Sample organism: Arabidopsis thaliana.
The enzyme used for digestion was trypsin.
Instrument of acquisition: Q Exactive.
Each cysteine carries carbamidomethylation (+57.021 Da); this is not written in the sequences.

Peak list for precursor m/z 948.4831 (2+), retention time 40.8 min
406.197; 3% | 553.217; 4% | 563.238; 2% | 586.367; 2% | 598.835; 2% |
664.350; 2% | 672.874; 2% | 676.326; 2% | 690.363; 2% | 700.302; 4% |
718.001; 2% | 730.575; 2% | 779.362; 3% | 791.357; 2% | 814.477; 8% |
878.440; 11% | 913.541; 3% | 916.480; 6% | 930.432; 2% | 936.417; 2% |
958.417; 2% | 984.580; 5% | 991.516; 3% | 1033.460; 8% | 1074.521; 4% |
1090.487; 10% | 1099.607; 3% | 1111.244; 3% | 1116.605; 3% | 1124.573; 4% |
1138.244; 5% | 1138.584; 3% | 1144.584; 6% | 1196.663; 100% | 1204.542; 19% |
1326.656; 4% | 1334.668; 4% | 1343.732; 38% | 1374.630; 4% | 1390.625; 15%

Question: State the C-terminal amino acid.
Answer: Arginine [R].

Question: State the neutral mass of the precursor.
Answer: 1894.952 Da, i.e. (m/z − 1.00728) × 2.

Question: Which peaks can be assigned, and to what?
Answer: 406.197 (b3) | 586.367 (y5) | 598.835 (y11 2+) | 700.302 (b5) | 814.477 (y7) | 913.541 (y8) | 916.480 (precursor-CH4SO 2+) | 984.580 (y9) | 1099.607 (y10) | 1196.663 (y11) | 1343.732 (y12)

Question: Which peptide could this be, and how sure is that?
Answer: IEYM[Oxidation]FPDAVEVQALVR, probability 0.99

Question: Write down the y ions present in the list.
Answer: y5, y7, y8, y9, y10, y11 and y12.

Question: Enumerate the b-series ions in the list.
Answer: b3 and b5.